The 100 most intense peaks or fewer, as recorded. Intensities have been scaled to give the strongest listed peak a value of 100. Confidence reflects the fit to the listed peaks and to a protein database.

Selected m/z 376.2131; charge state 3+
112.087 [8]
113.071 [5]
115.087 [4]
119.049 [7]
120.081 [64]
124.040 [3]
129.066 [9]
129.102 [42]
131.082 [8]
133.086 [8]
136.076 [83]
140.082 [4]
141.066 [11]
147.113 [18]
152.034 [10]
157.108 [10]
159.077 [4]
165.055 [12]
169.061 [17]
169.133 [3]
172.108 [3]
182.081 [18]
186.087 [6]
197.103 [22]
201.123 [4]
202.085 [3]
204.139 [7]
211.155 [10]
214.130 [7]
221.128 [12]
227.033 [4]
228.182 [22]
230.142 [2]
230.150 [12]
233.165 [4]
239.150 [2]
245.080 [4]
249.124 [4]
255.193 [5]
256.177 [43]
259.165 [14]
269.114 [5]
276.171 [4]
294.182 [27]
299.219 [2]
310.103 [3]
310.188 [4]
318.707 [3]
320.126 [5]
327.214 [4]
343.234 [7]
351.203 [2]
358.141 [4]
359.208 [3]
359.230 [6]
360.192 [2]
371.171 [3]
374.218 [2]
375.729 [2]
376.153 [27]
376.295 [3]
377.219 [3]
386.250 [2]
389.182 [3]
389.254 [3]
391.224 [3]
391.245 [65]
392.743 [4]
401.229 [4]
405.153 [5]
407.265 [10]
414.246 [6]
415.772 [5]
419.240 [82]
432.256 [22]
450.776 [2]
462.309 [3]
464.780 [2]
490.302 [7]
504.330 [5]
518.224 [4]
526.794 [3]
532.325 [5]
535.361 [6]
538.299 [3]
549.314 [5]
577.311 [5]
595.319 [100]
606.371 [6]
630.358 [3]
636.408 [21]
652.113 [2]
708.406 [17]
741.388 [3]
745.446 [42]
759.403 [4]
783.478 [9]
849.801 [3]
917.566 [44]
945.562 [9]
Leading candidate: GQGTFTKIFK
Estimated confidence: 0.99
PTMs: none
Molecular formula: C53H83N13O14
Intensity explained: 20%
Backbone bonds with an ion: 7 of 9
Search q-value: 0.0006
From protein: Tyrosine-protein kinase JAK2 (JAK2, O60674)
Location: 552-561
Species: Homo sapiens
Observed mass: 1125.617 Da
Matched peaks: immonium F (120.081) | y1-18 (129.102) | y1 (147.113) | b2-17 (169.061) | b2 (186.087) | y3(2+) (204.139) | y2-18 (276.171) | y2 (294.182) | y5(2+) (318.707) | y3-18 (389.254) | y3 (407.265) | y9-17(2+) (526.794) | y4 (535.361) | y5 (636.408) | y6 (783.478)
Looks chimeric with: RVYIGRLSY (3+), giving y1 (182.081) | b2 (256.177) | y2 (269.114) | b3 (419.240) | b4 (532.325) | y4 (538.299) | y5 (595.319) | y6 (708.406) | b6 (745.446) | b8 (945.562)

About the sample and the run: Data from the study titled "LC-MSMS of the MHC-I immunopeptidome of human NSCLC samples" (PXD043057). The analysed material came from Homo sapiens. Sample details: material: lung tumor tissue; clinical group: non-small cell lung carcinoma; extract: MHC class I immunoprecipitation (W6/32), eluted peptides. There was no protease digestion in this experiment. MS/MS acquired on orbitrap.